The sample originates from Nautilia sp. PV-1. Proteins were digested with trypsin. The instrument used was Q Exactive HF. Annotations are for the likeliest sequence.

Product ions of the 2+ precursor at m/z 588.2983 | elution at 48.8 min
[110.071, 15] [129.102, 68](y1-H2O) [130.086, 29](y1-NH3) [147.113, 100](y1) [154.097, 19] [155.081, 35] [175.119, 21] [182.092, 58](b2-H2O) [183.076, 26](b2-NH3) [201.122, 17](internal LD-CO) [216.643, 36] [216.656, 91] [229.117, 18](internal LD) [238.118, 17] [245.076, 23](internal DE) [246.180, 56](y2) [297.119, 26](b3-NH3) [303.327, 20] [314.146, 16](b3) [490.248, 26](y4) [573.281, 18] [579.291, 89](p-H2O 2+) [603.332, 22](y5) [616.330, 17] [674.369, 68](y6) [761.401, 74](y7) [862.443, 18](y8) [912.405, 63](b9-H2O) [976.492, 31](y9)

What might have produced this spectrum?
QANTSALDEVK
ID confidence: firm

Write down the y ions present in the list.
y1, y2, y4, y5, y6, y7, y8 and y9.